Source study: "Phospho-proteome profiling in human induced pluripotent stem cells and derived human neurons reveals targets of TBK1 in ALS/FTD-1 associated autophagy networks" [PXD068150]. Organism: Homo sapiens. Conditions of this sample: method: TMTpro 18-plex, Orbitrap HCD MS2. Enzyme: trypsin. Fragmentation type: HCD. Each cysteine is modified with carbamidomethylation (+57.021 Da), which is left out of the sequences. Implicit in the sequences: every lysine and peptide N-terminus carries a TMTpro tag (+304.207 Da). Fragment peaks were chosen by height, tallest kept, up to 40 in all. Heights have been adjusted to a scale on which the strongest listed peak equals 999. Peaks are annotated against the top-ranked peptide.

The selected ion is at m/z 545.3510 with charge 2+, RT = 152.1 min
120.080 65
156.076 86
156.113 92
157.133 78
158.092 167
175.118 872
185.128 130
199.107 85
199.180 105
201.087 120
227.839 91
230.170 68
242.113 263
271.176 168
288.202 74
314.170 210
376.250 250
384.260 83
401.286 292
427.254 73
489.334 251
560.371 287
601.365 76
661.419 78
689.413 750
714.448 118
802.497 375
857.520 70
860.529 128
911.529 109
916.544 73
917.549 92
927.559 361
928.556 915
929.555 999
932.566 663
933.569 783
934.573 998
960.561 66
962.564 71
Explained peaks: y1-NH3 (158.092), y1 (175.118), y2-NH3 (271.176), y2 (288.202), int. IAE (314.170), b1 (376.250), y3-NH3 (384.260), y3 (401.286), int. IAEL (427.254), b2 (489.334), b3 (560.371), y5 (601.365), a4 (661.419), b4 (689.413), y6 (714.448), b5 (802.497)
Interpretation: AIAELIR 0.50; or ALAELLR 0.50
Measured neutral mass: 1088.687 Da